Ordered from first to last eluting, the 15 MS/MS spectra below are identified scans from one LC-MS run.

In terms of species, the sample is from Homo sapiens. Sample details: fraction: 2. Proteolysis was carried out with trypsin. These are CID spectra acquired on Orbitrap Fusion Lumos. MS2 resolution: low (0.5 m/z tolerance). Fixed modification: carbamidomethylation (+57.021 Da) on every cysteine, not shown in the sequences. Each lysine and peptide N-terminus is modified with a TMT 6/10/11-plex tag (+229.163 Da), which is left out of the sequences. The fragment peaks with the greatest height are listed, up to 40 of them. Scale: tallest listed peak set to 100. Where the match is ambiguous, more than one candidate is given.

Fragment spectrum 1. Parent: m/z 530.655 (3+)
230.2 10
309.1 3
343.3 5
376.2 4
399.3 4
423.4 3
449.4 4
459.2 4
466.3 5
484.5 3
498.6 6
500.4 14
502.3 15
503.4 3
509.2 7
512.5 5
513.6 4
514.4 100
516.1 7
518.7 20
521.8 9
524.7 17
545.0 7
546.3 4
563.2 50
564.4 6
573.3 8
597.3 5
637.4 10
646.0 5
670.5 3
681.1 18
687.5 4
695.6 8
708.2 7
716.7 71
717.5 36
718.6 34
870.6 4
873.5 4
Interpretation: SQGPAKPPPPR [near certain]
Fragment ions:
466.3,y4
563.2,y5
545.0,y8^2
573.3,y9^2
637.4,y10^2
502.3,b3
670.5,b5
514.4,b6^2
524.7,precursor-H2O^3
503.4,b3 isotope
564.4,y5 isotope

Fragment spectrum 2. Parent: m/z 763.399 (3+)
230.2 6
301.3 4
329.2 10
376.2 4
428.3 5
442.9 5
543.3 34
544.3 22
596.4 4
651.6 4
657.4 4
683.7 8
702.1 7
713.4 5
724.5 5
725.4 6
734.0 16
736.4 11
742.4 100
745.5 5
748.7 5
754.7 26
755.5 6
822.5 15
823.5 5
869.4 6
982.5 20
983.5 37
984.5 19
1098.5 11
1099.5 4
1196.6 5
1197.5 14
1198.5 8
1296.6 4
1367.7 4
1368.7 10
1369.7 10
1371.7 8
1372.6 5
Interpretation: VKM(ox)DCQETPEGYK [very likely]
Fragment ions:
376.2,y1
596.4,y3
725.4,y4
822.5,y5
329.2,b1
683.7,b7^2
734.0,b8^2
301.3,a1
823.5,y5 isotope

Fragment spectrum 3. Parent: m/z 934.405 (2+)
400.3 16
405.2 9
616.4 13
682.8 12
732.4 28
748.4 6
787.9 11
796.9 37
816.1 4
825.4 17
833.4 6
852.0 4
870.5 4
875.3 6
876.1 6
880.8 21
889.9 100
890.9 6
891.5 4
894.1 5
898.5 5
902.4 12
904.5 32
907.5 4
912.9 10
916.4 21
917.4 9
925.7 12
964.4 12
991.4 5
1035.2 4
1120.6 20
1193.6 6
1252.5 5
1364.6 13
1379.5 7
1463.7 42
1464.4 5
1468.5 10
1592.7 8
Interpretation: AVSEGCASEDEVEGEA [near certain]
Fragment ions:
405.2,y4
748.4,y7
964.4,y9
1252.5,y12
1468.5,y14
400.3,b2
616.4,b4
833.4,b6
904.5,b7
991.4,b8
1120.6,b9
1364.6,b11
1463.7,b12
1592.7,b13
925.7,precursor-H2O^2

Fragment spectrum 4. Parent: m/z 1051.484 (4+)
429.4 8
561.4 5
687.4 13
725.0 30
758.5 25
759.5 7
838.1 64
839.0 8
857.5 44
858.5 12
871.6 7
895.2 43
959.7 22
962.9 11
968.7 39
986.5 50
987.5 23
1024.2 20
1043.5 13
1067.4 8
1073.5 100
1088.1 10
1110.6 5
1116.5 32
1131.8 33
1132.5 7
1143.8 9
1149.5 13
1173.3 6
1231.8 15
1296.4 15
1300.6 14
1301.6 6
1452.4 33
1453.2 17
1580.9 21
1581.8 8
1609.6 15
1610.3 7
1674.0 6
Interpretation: EGEAAAVEGPCPSQESLSQEENPEPTEDERSEEK [very likely]
Fragment ions:
561.4,y7^2
725.0,y10^2
838.1,y12^2
895.2,y13^2
959.7,y14^2
1024.2,y15^2
1088.1,y16^2
1131.8,y17^2
1231.8,y19^2
1296.4,y20^2
1452.4,y23^2
968.7,y23^3
1580.9,y25^2
1609.6,y26^2
1073.5,y26^3
1674.0,y27^2
1116.5,y27^3
1149.5,y28^3
1173.3,y29^3
687.4,b5
758.5,b6
857.5,b7
429.4,b7^2
986.5,b8
1043.5,b9
1300.6,b11
871.6,b15^2
1143.8,b20^2
759.5,b6 isotope
858.5,b7 isotope
987.5,b8 isotope
1301.6,b11 isotope

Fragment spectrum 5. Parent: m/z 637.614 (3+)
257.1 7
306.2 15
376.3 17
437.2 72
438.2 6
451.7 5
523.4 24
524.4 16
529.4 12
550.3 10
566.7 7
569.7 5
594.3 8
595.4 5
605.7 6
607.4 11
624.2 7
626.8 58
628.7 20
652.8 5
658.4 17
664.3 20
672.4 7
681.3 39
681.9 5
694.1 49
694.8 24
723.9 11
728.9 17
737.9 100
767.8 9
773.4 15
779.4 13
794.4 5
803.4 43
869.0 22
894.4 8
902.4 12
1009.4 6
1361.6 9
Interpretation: VAEEDEDDDGGIMMR [near certain]
Fragment ions:
306.2,y2
437.2,y3
550.3,y4
607.4,y5
664.3,y6
779.4,y7
894.4,y8
1009.4,y9
569.7,y10^2
626.8,y11^2
529.4,b3
658.4,b4
773.4,b5
902.4,b6
451.7,b6^2
566.7,b8^2
624.2,b9^2
652.8,b10^2
1361.6,b11
681.3,b11^2
737.9,b12^2
803.4,b13^2
869.0,b14^2
672.4,b11-H2O^2
728.9,b12-H2O^2
794.4,b13-H2O^2
438.2,y3 isotope

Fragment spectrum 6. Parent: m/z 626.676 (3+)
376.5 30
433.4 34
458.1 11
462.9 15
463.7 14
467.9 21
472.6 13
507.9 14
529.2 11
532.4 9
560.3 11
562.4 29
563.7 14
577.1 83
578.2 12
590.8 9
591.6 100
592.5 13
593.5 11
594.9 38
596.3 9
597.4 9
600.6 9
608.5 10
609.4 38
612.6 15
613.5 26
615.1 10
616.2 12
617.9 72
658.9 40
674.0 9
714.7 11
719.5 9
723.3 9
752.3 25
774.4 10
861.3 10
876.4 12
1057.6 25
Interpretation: SINNNTAICVEGK [very likely]
Fragment ions:
376.5,y1
433.4,y2
562.4,y3
467.9,y6^2
1057.6,b8
529.2,b8^2
609.4,b9^2
658.9,b10^2
723.3,b11^2
752.3,b12^2
714.7,b11-H2O^2

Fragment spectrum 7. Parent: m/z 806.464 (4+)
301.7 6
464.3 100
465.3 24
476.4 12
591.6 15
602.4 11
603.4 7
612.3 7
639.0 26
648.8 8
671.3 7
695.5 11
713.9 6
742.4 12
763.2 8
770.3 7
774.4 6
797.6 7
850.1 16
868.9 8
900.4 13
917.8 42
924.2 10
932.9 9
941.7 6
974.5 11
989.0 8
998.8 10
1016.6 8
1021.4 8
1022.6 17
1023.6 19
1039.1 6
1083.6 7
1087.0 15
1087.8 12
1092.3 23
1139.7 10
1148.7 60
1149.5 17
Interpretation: GHRIEEVPELPLVVEDKVEGYK [very likely]
Fragment ions:
591.6,y6^2
648.8,y7^2
763.2,y9^2
868.9,y11^2
917.8,y12^2
612.3,y12^3
974.5,y13^2
1039.1,y14^2
1087.0,y15^2
476.4,b6^2
639.0,b9^2
695.5,b10^2
850.1,b13^2
1021.4,b16^2
1022.6,a7

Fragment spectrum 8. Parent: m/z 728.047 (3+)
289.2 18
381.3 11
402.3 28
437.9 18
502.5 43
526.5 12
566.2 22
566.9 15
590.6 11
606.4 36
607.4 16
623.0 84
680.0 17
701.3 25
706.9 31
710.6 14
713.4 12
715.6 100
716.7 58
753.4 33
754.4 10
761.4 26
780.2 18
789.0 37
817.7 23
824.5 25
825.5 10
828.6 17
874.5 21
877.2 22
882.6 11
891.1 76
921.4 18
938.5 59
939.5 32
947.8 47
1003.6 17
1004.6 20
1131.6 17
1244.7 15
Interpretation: FQQQLEQLNAM(ox)GFLNR [near certain]
Fragment ions:
289.2,y2
402.3,y3
606.4,y5
753.4,y6
824.5,y7
938.5,y8
526.5,y9^2
590.6,y10^2
761.4,b4
381.3,b4^2
874.5,b5
437.9,b5^2
1003.6,b6
502.5,b6^2
1131.6,b7
1244.7,b8
623.0,b8^2
680.0,b9^2
715.6,b10^2
789.0,b11^2
817.7,b12^2
891.1,b13^2
947.8,b14^2
1004.6,b15^2
607.4,y5 isotope
754.4,y6 isotope
825.5,y7 isotope
939.5,y8 isotope

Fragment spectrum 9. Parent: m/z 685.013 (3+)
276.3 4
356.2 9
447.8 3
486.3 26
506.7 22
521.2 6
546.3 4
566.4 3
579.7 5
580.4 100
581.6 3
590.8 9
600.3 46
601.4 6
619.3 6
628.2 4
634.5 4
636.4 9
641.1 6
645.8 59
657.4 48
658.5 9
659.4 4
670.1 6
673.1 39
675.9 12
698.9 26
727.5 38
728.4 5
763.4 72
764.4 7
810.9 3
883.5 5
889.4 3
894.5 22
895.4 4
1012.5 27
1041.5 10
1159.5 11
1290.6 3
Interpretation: VNDVPEEFMYNPLTR [near certain]
Fragment ions:
276.3,y2
486.3,y4
600.3,y5
763.4,y6
894.5,y7
447.8,y7^2
1041.5,y8
521.2,y8^2
698.9,y11^2
657.4,b4
883.5,b6
1012.5,b7
506.7,b7^2
1159.5,b8
580.4,b8^2
1290.6,b9
645.8,b9^2
727.5,b10^2
889.4,b13^2
601.4,y5 isotope
658.5,b4 isotope
764.4,y6 isotope
895.4,y7 isotope

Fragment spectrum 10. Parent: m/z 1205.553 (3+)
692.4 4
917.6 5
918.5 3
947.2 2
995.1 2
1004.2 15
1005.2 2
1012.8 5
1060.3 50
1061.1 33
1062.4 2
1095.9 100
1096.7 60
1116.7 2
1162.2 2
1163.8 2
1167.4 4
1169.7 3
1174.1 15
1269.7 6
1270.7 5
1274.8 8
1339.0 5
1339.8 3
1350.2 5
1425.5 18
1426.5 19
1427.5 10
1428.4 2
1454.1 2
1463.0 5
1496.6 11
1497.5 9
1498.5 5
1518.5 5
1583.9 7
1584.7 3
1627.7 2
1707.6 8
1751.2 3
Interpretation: VDTFPQPLAAPQCHTLLAPEMEDNEMSCSP [very likely]
Fragment ions:
1425.5,y12
1496.6,y13
692.4,b4
917.6,b6
1269.7,b10
947.2,b15^2
1060.3,b17^2
1095.9,b18^2
918.5,b6 isotope
1270.7,b10 isotope
1426.5,y12 isotope
1497.5,y13 isotope

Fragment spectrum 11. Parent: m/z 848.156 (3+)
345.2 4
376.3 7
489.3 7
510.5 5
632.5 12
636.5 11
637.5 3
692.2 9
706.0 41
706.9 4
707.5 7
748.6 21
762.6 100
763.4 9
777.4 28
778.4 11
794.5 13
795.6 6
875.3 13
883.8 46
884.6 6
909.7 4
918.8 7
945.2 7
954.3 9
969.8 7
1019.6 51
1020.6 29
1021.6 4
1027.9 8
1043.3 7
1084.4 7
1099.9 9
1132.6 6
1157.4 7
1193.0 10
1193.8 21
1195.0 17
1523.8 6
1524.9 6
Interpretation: DLFGDKEFLPQSAFLK [near certain]
Fragment ions:
376.3,y1
489.3,y2
636.5,y3
707.5,y4
794.5,y5
1019.6,y7
510.5,y7^2
1132.6,y8
883.8,y11^2
969.8,y13^2
1043.3,y14^2
1099.9,y15^2
345.2,b1
777.4,b5
632.5,b7^2
706.0,b8^2
1523.8,b9
762.6,b9^2
918.8,b12^2
954.3,b13^2
1027.9,b14^2
1084.4,b15^2
909.7,b12-H2O^2
945.2,b13-H2O^2
875.3,b11^2 or y11-NH3^2
637.5,y3 isotope
778.4,b5 isotope
795.6,y5 isotope
1020.6,y7 isotope
1524.9,b9 isotope

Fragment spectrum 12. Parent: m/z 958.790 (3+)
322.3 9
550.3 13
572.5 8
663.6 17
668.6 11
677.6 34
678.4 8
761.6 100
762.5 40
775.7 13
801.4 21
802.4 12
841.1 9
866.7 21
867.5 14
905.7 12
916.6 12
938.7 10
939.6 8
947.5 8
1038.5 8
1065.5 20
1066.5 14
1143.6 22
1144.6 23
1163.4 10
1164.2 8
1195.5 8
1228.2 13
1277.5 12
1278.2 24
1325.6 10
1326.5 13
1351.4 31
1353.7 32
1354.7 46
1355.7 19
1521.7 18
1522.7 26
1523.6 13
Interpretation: YTFCPTGSPIPVMEGDDDIEVFR [very likely]
Fragment ions:
322.3,y2
550.3,y4
1065.5,y9
1325.6,y11
1521.7,y13
761.6,y13^2
866.7,y15^2
938.7,y17^2
801.4,b4
1143.6,b8
572.5,b8^2
1353.7,b10
677.6,b10^2
775.7,b12^2
841.1,b13^2
905.7,b14^2
1163.4,b19^2
1277.5,b21^2
1038.5,b7-H2O
663.6,y11^2 or y5
802.4,b4 isotope
1066.5,y9 isotope

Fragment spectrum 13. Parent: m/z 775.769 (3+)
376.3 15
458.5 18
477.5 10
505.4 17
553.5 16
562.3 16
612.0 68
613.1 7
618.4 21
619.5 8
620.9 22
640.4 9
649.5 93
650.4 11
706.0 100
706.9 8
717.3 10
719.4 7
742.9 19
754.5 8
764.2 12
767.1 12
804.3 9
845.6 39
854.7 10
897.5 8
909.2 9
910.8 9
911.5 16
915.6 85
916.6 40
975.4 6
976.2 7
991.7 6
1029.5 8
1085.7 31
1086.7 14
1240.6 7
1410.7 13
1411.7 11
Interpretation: GGPMFYASTVGLPTVLEK [very likely]
Fragment ions:
376.3,y1
505.4,y2
618.4,y3
717.3,y4
915.6,y6
458.5,y6^2
1085.7,y8
804.3,y13^2
991.7,y16^2
719.4,b5
477.5,b7^2
1240.6,b10
620.9,b10^2
649.5,b11^2
1410.7,b12
706.0,b12^2
754.5,b13^2
854.7,b15^2
911.5,b16^2
975.4,b17^2
897.5,y6-H2O
562.3,b9-H2O^2
612.0,b10-H2O^2
640.4,b11-H2O^2
845.6,b15-H2O^2
619.5,y3 isotope
916.6,y6 isotope
1086.7,y8 isotope
1411.7,b12 isotope

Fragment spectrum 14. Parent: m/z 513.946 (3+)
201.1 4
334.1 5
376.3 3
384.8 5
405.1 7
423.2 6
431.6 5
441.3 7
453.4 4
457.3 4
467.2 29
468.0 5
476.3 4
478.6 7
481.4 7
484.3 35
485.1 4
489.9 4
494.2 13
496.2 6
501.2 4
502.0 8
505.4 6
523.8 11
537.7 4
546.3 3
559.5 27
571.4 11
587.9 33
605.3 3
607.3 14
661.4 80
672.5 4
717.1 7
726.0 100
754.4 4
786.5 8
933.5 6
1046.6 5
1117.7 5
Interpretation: EIVTNFLAGFEA [very likely]
Fragment ions:
423.2,y4
494.2,y5
607.3,y6
754.4,y7
571.4,b3
672.5,b4
786.5,b5
933.5,b6
467.2,b6^2
1046.6,b7
523.8,b7^2
1117.7,b8
559.5,b8^2
587.9,b9^2
661.4,b10^2
726.0,b11^2
201.1,y2-H2O
405.1,y4-H2O
717.1,b11-H2O^2

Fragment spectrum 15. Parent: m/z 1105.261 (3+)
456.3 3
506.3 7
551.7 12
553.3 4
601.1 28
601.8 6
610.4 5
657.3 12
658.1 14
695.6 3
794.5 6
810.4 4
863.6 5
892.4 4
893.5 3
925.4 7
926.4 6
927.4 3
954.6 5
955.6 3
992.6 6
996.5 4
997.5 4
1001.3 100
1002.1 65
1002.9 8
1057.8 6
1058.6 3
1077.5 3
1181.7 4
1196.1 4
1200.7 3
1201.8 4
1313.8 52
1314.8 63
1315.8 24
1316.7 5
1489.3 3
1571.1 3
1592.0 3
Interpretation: LIAPAVCFVIPPTDPEALALADSLGSQYR [very likely]
Fragment ions:
553.3,y4
610.4,y5
810.4,y7
925.4,y8
996.5,y9
1001.3,y19^2
1057.8,y20^2
456.3,b2
695.6,b5
794.5,b6
954.6,b7
551.7,b8^2
1200.7,b9
601.1,b9^2
1313.8,b10
657.3,b10^2
1002.1,b17-H2O^2
955.6,b7 isotope